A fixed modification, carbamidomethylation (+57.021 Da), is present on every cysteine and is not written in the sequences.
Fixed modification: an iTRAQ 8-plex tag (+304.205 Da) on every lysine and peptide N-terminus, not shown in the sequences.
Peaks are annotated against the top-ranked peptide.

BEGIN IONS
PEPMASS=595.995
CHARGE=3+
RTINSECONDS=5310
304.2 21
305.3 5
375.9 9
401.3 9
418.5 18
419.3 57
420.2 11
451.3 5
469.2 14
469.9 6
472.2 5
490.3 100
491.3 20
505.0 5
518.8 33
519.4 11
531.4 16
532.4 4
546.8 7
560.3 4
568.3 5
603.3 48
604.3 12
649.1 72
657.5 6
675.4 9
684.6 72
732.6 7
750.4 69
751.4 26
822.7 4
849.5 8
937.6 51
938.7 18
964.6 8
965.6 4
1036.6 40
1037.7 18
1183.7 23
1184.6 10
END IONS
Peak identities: 304.2 -> y2; 375.9 -> y6 2+; 401.3 -> y3-H2O; 419.3 -> y3; 420.2 -> y3 isotope; 469.2 -> b6 2+; 472.2 -> y4-H2O; 490.3 -> y4; 491.3 -> y4 isotope; 518.8 -> b7 2+; 531.4 -> b2; 532.4 -> b2 isotope; 560.3 -> a3; 603.3 -> y5; 604.3 -> y5 isotope; 649.1 -> b9 2+; 657.5 -> b4-H2O; 675.4 -> b4; 684.6 -> b10 2+; 750.4 -> y6; 751.4 -> y6 isotope; 822.7 -> b5; 849.5 -> y7; 937.6 -> b6; 938.7 -> b6 isotope; 964.6 -> y8; 965.6 -> y8 isotope; 1036.6 -> b7; 1037.7 -> b7 isotope; 1183.7 -> b8; 1184.6 -> b8 isotope
Proposed peptide: LLGSFDVFIADER
Probability: 99%
Competing matches: n/a
Modifications: only the fixed ones
Explained intensity: 92%
Stretches of unproven order: L1-L2, G3-S4, E12-R13

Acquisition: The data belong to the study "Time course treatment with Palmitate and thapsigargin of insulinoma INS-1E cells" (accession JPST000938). The material is from Rattus rattus. Sample details: material: INS-1E insulinoma cells; strain: INS-1E. The digesting enzyme was trypsin. Instrument = LTQ Orbitrap Velos; fragmentation = CID. Fragment tolerance: 0.5 m/z.